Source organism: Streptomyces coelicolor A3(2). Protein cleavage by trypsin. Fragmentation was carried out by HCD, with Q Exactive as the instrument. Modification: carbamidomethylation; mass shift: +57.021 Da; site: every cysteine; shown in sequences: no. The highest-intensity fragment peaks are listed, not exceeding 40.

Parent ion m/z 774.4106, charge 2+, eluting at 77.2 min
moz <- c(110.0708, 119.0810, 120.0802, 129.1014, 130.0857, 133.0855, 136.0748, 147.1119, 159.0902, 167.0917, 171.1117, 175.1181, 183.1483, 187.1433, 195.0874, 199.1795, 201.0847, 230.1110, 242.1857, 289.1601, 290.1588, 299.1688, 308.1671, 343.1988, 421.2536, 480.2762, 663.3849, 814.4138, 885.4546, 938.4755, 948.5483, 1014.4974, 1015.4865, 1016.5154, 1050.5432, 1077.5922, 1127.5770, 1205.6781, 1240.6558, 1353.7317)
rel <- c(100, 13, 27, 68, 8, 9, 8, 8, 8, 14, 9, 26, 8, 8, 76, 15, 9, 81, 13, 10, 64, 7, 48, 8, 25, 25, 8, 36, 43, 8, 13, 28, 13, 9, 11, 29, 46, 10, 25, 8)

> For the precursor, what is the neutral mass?
The value is 1546.807 Da, the product of (m/z − 1.00728) and 2.

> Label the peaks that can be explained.
110.0708 = imm(H) | 159.0902 = imm(W) | 167.0917 = a2 | 171.1117 = int(GL) | 175.1181 = y1 | 195.0874 = b2 | 201.0847 = int(EA) | 289.1601 = y2 | 290.1588 = b3-H2O | 308.1671 = b3 | 421.2536 = b4 | 663.3849 = b6 | 814.4138 = y6 | 885.4546 = y7 | 1014.4974 = y8 | 1127.5770 = y9 | 1240.6558 = y10 | 1353.7317 = y11

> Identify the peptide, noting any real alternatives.
HGLLLEAPLWENR (prob. 90%)
Probably co-isolated: TQIKEAVQAVFSVK, 2+, precursor 774.44. Ions: 147.1119 = y1 | 230.1110 = b2 | 480.2762 = y4 | 948.5483 = y9 | 1077.5922 = y10 | 1205.6781 = y11